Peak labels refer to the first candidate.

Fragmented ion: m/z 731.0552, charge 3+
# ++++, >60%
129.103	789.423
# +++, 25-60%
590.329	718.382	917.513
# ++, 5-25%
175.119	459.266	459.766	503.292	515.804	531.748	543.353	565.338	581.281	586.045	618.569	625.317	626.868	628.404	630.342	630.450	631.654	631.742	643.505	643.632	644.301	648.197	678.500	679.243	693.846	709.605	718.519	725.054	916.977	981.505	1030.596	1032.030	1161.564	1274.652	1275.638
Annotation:
789.423 → y8
917.513 → y9
718.382 → y7
590.329 → y6
1274.652 → b11
1030.596 → y10
725.054 → precursor-H2O^3
1161.564 → b10
459.766 → y9^2 13C
175.119 → y1
459.266 → y9^2
1032.030 → y19^2
981.505 → y18^2
916.977 → y17^2
531.748 → b9^2
515.804 → y10^2
503.292 → y5
581.281 → b10^2
565.338 → y11^2
Proposed sequence: KTEKEESTEVLKAQSAGTVR - 0.99
Calculated monoisotopic mass: 2190.1492 Da
Precursor mass error: -2.5 ppm
Matched intensity: 56%
Protein: Calpastatin (CAST, P20810)
Location: 250-269
Neutral mass: 2190.144 Da

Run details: Origin (species): Homo sapiens. Proteolysis: trypsin. MS2 fragmentation method: HCD.